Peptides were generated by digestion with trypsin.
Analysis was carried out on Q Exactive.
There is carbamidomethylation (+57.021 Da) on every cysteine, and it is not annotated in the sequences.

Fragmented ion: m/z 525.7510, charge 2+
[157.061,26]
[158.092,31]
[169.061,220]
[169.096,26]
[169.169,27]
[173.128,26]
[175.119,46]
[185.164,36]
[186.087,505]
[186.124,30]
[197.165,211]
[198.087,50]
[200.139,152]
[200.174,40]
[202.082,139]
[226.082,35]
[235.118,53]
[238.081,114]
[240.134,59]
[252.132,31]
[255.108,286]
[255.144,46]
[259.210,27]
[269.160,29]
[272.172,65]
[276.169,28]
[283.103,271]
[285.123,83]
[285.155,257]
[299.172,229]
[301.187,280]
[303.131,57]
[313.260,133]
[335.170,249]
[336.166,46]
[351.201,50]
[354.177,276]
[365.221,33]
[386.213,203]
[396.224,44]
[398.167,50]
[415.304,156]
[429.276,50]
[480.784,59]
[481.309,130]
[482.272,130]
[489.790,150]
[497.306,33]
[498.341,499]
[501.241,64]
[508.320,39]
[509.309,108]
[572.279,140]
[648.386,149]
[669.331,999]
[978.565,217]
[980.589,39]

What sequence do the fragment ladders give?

The precursor's neutral mass is 1049.487 Da, given m/z 525.7510 and charge 2+.

y series, read from the C-terminus, starting from water plus a proton (19.018):
y1 175.119: +156.101 = R
y2 272.172: +97.053 = P
y3 386.213: +114.041 = N
y4 501.241: +115.028 = D
y5 572.279: +71.038 = A
y6 669.331: +97.052 = P
Intact peptide (MH+) less the final y ion: 381.16 = a gap of unknown composition

b series, read from the N-terminus, beginning at a proton (1.007):
b? 169.061: +168.054 = a gap of unknown composition
b? 226.082: +57.021 = G
b? 283.103: +57.021 = G

Between the cleavages of b 283.103 and y 669.331, by the precursor mass: 99.07 = V

The steps fix [gap 168.054]GGVPADNPR, where a mass stands for residues that they leave open.

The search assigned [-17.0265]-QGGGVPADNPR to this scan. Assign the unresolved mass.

168.054: [-17.0265]-QG, 168.053 by calculation
Peptide mass: 1049.489 Da (calculated).

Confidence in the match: 0.99
Marked peaks: 669.33 = y6+ | 255.11 = a4+ | 283.10 = b4+ | 335.17 = y6++ | 169.06 = b2+ | 386.21 = y3+ | 572.28 = y5+ | 272.17 = y2+ | 501.24 = y4+ | 198.09 = a3+ | 398.17 = internal PADN | 175.12 = y1+ | 255.14 = y2-NH3+ | 226.08 = b3+ | 158.09 = y1-NH3+